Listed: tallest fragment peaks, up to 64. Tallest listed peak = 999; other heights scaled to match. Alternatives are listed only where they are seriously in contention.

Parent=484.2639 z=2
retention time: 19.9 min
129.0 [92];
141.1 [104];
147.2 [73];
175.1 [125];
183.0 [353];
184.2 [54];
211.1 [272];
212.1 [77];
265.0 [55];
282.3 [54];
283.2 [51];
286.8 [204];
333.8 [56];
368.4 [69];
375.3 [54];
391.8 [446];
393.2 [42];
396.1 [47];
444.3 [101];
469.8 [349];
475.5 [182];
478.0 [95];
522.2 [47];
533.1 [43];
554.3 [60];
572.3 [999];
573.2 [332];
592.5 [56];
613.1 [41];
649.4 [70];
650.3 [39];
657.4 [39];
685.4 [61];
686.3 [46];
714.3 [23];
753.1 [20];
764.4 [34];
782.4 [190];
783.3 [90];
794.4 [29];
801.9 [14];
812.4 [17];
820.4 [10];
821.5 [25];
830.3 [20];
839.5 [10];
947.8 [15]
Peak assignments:
* 147.2 = y1
* 572.3 = y6
* 286.8 = y6^2+
* 685.4 = y7
* 782.4 = y8
* 391.8 = y8^2+
* 396.1 = b5
* 821.5 = b10
* 129.0 = y1-H2O
* 554.3 = y6-H2O
* 764.4 = y8-H2O
* 265.0 = b4-H2O
* 649.4 = a8
* 475.5 = prec-H2O^2+
* 573.2 = y6 isotope
* 783.3 = y8 isotope
Match: GGAPLPPSGSK
Conf.: 99%
Formula: C42H70N12O14
Precursor error: -0.2 ppm
Intensity explained: 56%
Cleavages seen: 4 of 10
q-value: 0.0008
Organism: Mus musculus

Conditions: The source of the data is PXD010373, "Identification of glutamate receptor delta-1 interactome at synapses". The specimen is from Mus musculus. Recorded for this sample: strain: Swiss; material: brain synaptic membrane fraction; time: postnatal day 15; extract: immunoprecipitation, on-bead tryptic digest. The peptides result from digestion with trypsin. Spectra were acquired by HCD fragmentation; the instrument was Orbitrap Fusion Lumos. Fragments were measured at unit resolution, so match them within 0.5 m/z.